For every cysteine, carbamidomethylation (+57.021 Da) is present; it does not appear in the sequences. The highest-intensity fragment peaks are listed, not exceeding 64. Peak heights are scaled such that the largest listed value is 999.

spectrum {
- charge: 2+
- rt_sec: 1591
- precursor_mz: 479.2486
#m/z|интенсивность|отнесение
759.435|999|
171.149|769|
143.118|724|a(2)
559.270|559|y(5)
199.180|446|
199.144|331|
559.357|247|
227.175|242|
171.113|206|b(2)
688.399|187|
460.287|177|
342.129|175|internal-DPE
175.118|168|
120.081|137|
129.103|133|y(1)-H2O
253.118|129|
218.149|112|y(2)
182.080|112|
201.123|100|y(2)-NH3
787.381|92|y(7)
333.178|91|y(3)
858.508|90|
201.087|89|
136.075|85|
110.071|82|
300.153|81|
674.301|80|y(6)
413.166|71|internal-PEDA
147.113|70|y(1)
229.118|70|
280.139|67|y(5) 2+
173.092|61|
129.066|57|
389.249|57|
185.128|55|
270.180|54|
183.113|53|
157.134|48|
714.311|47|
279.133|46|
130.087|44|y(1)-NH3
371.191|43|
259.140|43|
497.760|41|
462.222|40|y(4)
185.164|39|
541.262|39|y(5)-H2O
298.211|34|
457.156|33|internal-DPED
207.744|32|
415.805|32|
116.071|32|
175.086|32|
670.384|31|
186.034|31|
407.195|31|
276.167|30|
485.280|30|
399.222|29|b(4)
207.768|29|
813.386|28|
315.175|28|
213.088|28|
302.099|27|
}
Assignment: GILDPEDAK
Assignment confidence: 99%
Matched intensity: 32%
Bond coverage: 7 of 8
Observed mass: 956.483 Da
Residues whose order the peaks leave open: G1-I2

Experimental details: Proteins were digested with trypsin. Which instrument and fragmentation? Q Exactive and HCD.